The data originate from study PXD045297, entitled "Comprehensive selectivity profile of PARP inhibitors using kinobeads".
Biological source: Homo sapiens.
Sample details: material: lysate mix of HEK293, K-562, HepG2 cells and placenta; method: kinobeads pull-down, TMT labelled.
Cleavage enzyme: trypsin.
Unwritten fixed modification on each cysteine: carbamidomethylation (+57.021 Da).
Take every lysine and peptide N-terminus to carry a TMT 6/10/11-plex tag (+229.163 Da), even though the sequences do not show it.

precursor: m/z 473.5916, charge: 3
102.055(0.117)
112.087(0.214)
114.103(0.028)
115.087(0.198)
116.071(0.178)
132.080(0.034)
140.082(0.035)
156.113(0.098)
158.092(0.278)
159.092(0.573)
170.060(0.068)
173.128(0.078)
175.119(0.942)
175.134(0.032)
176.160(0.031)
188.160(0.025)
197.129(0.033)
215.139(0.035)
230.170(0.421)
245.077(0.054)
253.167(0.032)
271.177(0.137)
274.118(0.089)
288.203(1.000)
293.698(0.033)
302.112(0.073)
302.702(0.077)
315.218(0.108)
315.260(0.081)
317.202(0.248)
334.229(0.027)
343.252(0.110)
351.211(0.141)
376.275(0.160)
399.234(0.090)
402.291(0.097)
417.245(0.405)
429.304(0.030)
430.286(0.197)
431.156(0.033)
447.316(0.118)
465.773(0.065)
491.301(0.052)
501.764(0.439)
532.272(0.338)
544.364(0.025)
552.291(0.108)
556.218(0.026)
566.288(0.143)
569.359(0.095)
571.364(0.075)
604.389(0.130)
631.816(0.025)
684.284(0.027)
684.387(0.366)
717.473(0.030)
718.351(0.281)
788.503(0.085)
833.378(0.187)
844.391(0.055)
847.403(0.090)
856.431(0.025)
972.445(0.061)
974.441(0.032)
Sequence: SIRDWDEIR - firm
Modified residues: only the fixed ones | Molecular formula: C59[13C]4H100N17[15N]O19 | Monoisotopic mass: 1417.7517 Da | Bond coverage: 8 of 8 | Protein: Tyrosine-protein kinase Yes (YES1, P07947) | Species: Homo sapiens | Measured neutral mass: 1417.753 Da | Specificity: one end was not made by the enzyme | Order taken from the database: none
Fragment assignments:
102.055(0.117) "imm. E"
112.087(0.214) "imm. R-NH3"
114.103(0.028) "n/a"
115.087(0.198) "n/a"
116.071(0.178) "n/a"
132.080(0.034) "n/a"
140.082(0.035) "n/a"
156.113(0.098) "n/a"
158.092(0.278) "y1-NH3"
159.092(0.573) "imm. W"
170.060(0.068) "n/a"
173.128(0.078) "n/a"
175.119(0.942) "y1"
175.134(0.032) "n/a"
176.160(0.031) "n/a"
188.160(0.025) "n/a"
197.129(0.033) "n/a"
215.139(0.035) "n/a"
230.170(0.421) "cleaved tag"
245.077(0.054) "int(DE)"
253.167(0.032) "n/a"
271.177(0.137) "y2-NH3"
274.118(0.089) "int(DW-CO)"
288.203(1.000) "y2"
293.698(0.033) "b3++"
302.112(0.073) "int(DW)"
302.702(0.077) "n/a"
315.218(0.108) "n/a"
315.260(0.081) "n/a"
317.202(0.248) "b1"
334.229(0.027) "n/a"
343.252(0.110) "n/a"
351.211(0.141) "b4++"
376.275(0.160) "n/a"
399.234(0.090) "y3-H2O"
402.291(0.097) "a2"
417.245(0.405) "y3"
429.304(0.030) "n/a"
430.286(0.197) "b2"
431.156(0.033) "int(WDE)"
447.316(0.118) "n/a"
465.773(0.065) "n/a"
491.301(0.052) "n/a"
501.764(0.439) "b6++"
532.272(0.338) "y4"
544.364(0.025) "n/a"
552.291(0.108) "n/a"
556.218(0.026) "n/a"
566.288(0.143) "b7++"
569.359(0.095) "b3-NH3"
571.364(0.075) "n/a"
604.389(0.130) "n/a"
631.816(0.025) "n/a"
684.284(0.027) "n/a"
684.387(0.366) "b4-NH3"
717.473(0.030) "n/a"
718.351(0.281) "y5"
788.503(0.085) "n/a"
833.378(0.187) "y6"
844.391(0.055) "n/a"
847.403(0.090) "n/a"
856.431(0.025) "n/a"
972.445(0.061) "y7-NH3"
974.441(0.032) "n/a"